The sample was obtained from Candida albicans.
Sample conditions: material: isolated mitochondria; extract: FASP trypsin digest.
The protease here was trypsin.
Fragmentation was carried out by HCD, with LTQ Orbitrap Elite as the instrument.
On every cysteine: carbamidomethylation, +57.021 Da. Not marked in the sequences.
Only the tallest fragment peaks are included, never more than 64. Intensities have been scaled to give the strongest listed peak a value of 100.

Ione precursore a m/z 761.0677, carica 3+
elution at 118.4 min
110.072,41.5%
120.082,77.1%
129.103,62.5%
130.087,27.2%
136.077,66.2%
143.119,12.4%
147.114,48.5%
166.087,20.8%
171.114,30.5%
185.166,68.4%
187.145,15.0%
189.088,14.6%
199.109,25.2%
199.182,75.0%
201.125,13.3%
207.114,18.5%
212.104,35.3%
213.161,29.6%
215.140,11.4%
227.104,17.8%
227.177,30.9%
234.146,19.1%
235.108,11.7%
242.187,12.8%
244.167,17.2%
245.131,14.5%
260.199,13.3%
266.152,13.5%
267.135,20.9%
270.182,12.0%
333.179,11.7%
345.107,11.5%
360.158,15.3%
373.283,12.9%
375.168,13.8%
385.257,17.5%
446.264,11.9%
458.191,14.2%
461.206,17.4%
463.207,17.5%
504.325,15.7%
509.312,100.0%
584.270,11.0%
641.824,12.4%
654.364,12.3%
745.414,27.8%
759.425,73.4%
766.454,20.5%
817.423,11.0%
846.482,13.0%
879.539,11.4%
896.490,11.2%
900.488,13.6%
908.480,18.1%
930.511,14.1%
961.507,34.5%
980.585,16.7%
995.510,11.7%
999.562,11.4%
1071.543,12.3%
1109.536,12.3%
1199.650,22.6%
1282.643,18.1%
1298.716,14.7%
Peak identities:
  120.082 imm. F
  129.103 y1-H2O
  130.087 y1-NH3
  136.077 imm. Y
  147.114 y1
  242.187 b2
  333.179 y3
  375.168 internal PNY
  446.264 y4
  641.824 y11++
  745.414 y7
  900.488 b8
  908.480 y8
  999.562 b9
  1071.543 y9
  1282.643 y11
Putative peptide: LKFPTSPEVPNYYGEILADK
How sure: 0.90
Lower-ranked matches: nothing close
Modifications: none; Formula: C107H161N23O32; Calculated mass: 2280.1678 Da; Intensity explained: 29%; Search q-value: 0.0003; Protein: Protein channel (TOM70, Q59LZ5); Neutral mass: 2280.181 Da; Stretches of unproven order: L1-K2, F3-E8, P10-N11, G14-I16, A18-D19
Looks chimeric with: VLGSATAGIAEIGVFHPVDTISK (3+, m/z 761.42): b2 213.161, y2 234.146, b3 270.182, y7 759.425, y8 896.490, y11 1199.650